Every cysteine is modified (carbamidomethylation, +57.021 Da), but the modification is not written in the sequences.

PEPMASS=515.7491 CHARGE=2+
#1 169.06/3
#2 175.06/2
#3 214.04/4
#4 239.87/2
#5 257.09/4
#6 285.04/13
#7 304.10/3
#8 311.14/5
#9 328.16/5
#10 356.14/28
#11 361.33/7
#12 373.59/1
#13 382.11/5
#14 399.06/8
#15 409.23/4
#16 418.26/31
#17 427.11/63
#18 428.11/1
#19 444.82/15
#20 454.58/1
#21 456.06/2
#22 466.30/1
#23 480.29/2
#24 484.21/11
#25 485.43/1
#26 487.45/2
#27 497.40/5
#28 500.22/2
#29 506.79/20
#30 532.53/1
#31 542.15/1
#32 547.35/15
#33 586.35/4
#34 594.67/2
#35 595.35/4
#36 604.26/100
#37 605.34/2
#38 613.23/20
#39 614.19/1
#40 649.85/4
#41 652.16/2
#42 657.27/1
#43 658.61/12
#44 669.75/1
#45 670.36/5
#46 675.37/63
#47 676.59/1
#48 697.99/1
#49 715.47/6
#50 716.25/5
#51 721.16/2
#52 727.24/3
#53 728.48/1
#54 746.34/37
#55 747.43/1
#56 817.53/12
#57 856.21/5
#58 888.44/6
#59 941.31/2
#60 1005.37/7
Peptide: NIQQENER
Certainty: strong
Alternative assignments: none in contention
Formula: C40H67N15O17; Monoisotopic mass: 1029.4839 Da; Precursor error: -0.3 ppm; Cleavages seen: 5 of 7; Protein match: Uncharacterized protein (NPIL_238581, A0A8X6P008); Taxon: Nephila pilipes; Neutral mass: 1029.484 Da; Order taken from the database: N1-Q3
Ions assigned:
y2: 304.10
a3: 328.16
b3: 356.14
y3: 418.26
b4: 484.21
p-H2O^2: 506.79
y4: 547.35
b5-H2O: 595.35
b5: 613.23
b5 13C: 614.19
y5: 675.37
b6: 727.24
b7: 856.21

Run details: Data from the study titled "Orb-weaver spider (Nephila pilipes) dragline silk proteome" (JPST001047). Sample origin: Nephila pilipes. The sample: material: dragline silk. Digestion of the proteins employed trypsin. MS/MS acquired on LTQ Orbitrap. Fragment tolerance: 0.5 m/z.